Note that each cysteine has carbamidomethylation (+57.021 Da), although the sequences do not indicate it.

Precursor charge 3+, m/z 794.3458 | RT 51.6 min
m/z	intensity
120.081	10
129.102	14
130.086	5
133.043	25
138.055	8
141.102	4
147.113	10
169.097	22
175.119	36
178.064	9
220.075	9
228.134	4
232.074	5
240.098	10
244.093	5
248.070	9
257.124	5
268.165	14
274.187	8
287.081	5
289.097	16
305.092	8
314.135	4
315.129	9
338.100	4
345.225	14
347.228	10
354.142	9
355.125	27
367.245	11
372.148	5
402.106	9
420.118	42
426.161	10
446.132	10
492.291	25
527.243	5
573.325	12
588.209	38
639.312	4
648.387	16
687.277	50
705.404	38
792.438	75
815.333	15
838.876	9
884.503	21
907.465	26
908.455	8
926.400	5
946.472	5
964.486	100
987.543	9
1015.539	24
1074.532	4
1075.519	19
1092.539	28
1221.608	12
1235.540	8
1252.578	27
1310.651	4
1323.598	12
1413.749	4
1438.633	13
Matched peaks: 964.486 is y10, 792.438 is y8, 687.277 is b7, 420.118 is b4, 588.209 is b6, 705.404 is y7, 175.119 is y1, 1092.539 is y11, 1252.578 is y12, 907.465 is y9, 492.291 is y4, 133.043 is a1, 169.097 is internal PA, 1075.519 is y11-NH3, 289.097 is internal CQ, 648.387 is y6, 815.333 is b8, 345.225 is y3, 268.165 is internal PAV, 1438.633 is y14, 1323.598 is y13, 120.081 is imm F, 248.070 is b2, 838.876 is y16-H2O++, 402.106 is b4-H2O, 315.129 is internal QDA, 220.075 is a2, 1235.540 is y12-NH3, 274.187 is y2, 305.092 is b3, 946.472 is y10-H2O, 232.074 is internal AC, 287.081 is b3-H2O, 257.124 is internal QQ, 244.093 is internal QD, 1074.532 is y11-H2O, 228.134 is internal VQ, 639.312 is internal PAVQQD, 141.102 is internal PA-CO
Candidate sequences: {"CSGDPAVQQDACQGDSGGVFAVR": 0.99}
Mods: only the fixed ones | Theoretical neutral mass: 2380.0172 Da | Matched intensity: 76% | Cleavages seen: 19 of 22 | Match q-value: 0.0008 | Neutral mass: 2380.016 Da

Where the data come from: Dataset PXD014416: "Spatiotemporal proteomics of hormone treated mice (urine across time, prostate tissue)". The sample was obtained from Mus musculus. Conditions of this sample: material: prostate; treatment: untreated; time: 8 weeks. Protein cleavage by trypsin. Note that the data were acquired on Q Exactive with HCD fragmentation.